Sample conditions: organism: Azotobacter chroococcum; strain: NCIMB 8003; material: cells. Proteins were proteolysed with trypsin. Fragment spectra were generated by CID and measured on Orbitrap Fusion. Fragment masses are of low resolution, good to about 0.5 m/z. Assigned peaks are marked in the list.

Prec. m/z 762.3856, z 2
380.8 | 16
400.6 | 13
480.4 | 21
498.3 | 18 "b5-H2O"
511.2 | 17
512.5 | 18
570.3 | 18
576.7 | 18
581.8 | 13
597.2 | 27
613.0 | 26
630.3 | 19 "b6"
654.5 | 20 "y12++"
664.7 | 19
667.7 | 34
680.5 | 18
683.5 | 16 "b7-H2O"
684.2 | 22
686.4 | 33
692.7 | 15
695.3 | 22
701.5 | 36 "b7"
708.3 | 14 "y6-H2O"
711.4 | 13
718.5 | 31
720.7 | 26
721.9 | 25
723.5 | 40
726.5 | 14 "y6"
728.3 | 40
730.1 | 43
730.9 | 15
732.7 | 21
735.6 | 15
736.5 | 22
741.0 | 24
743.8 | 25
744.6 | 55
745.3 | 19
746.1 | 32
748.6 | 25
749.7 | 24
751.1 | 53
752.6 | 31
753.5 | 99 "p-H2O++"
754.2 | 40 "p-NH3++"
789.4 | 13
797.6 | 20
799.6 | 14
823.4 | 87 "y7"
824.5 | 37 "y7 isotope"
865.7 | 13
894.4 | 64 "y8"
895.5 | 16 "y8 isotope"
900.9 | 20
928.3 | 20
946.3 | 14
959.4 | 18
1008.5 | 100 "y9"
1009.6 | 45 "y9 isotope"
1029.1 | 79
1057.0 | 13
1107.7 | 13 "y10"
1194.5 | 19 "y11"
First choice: SELSVNAPTM[+15.9949]LAM[+15.9949]K
How sure: 0.99
Could also be: -
Modifications: oxidation on M10 and oxidation on M13
Mass error: +12.8 ppm
Explained intensity: 36%
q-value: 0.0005